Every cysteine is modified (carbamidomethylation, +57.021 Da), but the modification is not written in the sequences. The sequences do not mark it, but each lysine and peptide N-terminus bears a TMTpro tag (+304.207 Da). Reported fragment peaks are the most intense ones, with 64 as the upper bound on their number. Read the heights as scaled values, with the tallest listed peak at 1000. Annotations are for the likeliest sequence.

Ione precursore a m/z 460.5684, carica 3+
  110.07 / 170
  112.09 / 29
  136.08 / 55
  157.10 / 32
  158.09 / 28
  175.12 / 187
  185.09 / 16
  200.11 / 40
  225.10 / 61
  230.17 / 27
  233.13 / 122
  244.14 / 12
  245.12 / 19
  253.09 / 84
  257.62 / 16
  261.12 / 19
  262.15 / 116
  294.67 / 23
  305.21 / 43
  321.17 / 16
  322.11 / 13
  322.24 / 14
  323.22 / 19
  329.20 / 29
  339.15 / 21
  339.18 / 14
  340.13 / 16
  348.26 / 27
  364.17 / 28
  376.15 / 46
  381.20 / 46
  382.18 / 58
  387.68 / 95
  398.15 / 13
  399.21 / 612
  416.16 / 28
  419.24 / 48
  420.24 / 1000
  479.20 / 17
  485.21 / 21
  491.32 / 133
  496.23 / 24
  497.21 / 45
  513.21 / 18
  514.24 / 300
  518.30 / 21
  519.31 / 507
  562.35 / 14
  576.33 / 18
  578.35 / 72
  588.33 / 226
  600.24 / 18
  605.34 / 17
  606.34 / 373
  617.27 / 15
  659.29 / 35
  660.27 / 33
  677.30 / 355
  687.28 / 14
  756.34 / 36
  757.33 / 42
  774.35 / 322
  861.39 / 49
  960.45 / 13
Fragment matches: 175.12 [y1 +R], 262.15 [y2 +S], 399.21 [y3 +H], 200.11 [y3^2], 514.24 [y4 +D], 257.62 [y4^2], 677.30 [y5 +Y], 339.15 [y5^2], 774.35 [y6 +P], 387.68 [y6^2], 861.39 [y7 +S], 960.45 [y8 +V], 420.24 [b1 +D], 519.31 [b2 +V], 606.34 [b3 +S], 158.09 [y1-NH3], 244.14 [y2-H2O], 245.12 [y2-NH3], 381.20 [y3-H2O], 382.18 [y3-NH3], 496.23 [y4-H2O], 497.21 [y4-NH3], 659.29 [y5-H2O], 660.27 [y5-NH3], 756.34 [y6-H2O], 757.33 [y6-NH3], 588.33 [b3-H2O], 491.32 [a2], 578.35 [a3], 157.10 [int(SP-CO)], 185.09 [int(SP)], 225.10 [int(HS)], 233.13 [int(PY-CO)], 253.09 [int(DH)], 261.12 [int(PY)], 322.11 [int(DHS-H2O)], 340.13 [int(DHS)], 376.15 [int(PYD)], 416.16 [int(YDH)], 513.21 [int(PYDH)], 600.24 [int(PYDHS)], 110.07 [Imm-H], 112.09 [Imm-R-NH3], 136.08 [Imm-Y], 305.21 [whole tag]
Potential peptides:
#1 DVSPYDHSR: 0.99
Mods: only the fixed ones
Chemical formula: C53[13C]7H91N15[15N]2O20
Theoretical neutral mass: 1378.6802 Da
Error: +2.3 ppm
Bonds covered: 8 of 8
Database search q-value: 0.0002
From protein: Tyrosine-protein phosphatase non-receptor type 2 (PTPN2, P17706)
Position in protein: 50-58
Organism: Homo sapiens
Observed mass: 1378.683 Da
Residues whose order the peaks leave open: none

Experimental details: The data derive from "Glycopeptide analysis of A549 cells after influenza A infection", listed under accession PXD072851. Sample conditions: organism: Homo sapiens; influenza A virus; strain: A549; material: cells; fraction: F14. Protein cleavage by trypsin. Fragmentation type: HCD.